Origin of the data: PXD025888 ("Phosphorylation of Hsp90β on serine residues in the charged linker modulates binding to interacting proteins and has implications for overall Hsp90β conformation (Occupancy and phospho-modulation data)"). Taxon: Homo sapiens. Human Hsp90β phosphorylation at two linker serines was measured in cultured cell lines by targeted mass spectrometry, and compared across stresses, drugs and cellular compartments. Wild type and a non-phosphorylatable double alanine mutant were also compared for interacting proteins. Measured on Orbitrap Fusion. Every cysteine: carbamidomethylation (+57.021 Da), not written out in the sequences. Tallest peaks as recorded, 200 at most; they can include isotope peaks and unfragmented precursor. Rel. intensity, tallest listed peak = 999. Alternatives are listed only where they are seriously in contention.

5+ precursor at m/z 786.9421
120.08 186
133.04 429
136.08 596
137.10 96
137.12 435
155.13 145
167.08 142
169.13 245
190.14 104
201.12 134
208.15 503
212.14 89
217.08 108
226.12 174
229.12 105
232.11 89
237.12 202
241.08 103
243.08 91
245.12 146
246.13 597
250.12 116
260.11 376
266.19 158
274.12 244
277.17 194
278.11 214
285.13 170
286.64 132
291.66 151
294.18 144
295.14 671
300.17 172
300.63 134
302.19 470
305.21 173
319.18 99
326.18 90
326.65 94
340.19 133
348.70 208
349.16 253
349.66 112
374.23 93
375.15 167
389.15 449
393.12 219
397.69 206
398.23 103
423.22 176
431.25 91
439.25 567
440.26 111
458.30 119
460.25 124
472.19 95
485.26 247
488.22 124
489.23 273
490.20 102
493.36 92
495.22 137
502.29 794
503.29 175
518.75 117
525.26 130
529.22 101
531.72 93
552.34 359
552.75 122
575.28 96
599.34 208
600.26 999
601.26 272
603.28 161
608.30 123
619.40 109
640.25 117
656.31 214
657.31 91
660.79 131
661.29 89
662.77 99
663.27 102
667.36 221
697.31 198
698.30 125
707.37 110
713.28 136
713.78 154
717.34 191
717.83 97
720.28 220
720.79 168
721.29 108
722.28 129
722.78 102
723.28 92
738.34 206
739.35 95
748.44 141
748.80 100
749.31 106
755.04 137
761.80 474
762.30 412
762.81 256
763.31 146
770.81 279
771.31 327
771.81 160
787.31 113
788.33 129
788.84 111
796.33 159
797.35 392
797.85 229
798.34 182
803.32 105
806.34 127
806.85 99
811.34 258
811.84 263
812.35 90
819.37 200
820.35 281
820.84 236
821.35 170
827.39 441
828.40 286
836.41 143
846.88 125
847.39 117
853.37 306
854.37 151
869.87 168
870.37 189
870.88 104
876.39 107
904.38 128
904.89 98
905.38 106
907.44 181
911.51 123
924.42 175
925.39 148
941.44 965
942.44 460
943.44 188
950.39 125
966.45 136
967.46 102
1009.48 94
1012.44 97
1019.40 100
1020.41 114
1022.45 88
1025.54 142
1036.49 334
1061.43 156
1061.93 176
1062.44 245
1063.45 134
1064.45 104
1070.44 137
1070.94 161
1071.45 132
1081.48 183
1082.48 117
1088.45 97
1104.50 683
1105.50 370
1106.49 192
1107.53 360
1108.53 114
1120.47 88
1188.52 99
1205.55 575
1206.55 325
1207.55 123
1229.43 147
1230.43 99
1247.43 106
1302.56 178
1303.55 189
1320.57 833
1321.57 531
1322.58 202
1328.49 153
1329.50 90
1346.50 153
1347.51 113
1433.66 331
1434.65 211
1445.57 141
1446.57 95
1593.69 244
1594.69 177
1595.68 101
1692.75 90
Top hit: AK(+8)S(ph)PQPPVEEEDEHFDDTVVCLDTYNCDLHFK(+8)
Est. probability: 99%
Formula: C154[13C]12H245N38[15N]4O62PS2 | Precursor mass error: -0.8 ppm | Cleavages seen: 20 of 31 | Neutral mass: 3929.674 Da
Labelled peaks: 600.26 b5, 941.44 y7, 1320.57 y10, 502.29 b5-H3PO4, 1104.50 y8, 246.13 internal CL-CO, 136.08 Imm-Y, 1205.55 y9, 439.25 y3, 1321.57 y10 iso1, 208.15 b2, 302.19 y2, 942.44 y7 iso1, 389.15 internal CLD, 827.39 y6, 137.12 y1-H2O, 133.04 Imm-C(cam), 797.35 y12^2, 260.11 internal VC, 1105.50 y8 iso1, 552.34 y4, 1433.66 y11, 1206.55 y9 iso1, 828.40 y6 iso1, 601.26 b5 iso1, 349.16 b6^2, 1062.44 b18-H2O^2 iso2, 1593.69 y12, 274.12 internal CL, 797.85 y12^2 iso1, 667.36 y5, 393.12 internal S(ph)PQ, 278.11 internal YN, 1434.65 y11 iso1, 599.34 b6-H3PO4, 348.70 b7-H3PO4^2, 397.69 b7^2, 1322.58 y10 iso2, 697.31 b6, 277.17 b3-H3PO4, 1106.49 y8 iso2, 1303.55 y10-NH3, 943.44 y7 iso2, 120.08 Imm-F, 798.34 y12^2 iso2, 1302.56 y10-H2O, 1594.69 y12 iso1, 423.22 internal PPVE, 1061.93 b18-H2O^2 iso1, 503.29 b5-H3PO4 iso1, 924.42 y7-NH3, 226.12 internal PQ, 300.17 b6-H3PO4^2, 285.13 internal HF, 375.15 b3, 603.28 y9^2, 1070.94 b18^2 iso1, 1061.43 b18-H2O^2, 155.13 y1, 294.18 internal PPV, 1070.44 b18^2, 300.63 b5^2, 201.12 internal TV, 1071.45 b18^2 iso2, 660.79 y10^2, 698.30 b12^2, 846.88 y13^2, 488.22 internal VCLD, 1207.55 y9 iso2, 552.75 y8^2, 847.39 y13^2 iso1, 250.12 internal YN-CO, 349.66 b6^2 iso1, 440.26 y3 iso1, 217.08 internal DT, 229.12 internal VE, 190.14 b2-H2O, 398.23 b8-H3PO4^2, 490.20 internal CLDT, 529.22 internal K(+8)S(ph)PQ, 1595.68 y12 iso2, 1188.52 y9-NH3, 374.23 b4-H3PO4, 326.18 internal PVE, 1692.75 y13, 232.11 internal VC-CO, 661.29 y10^2 iso1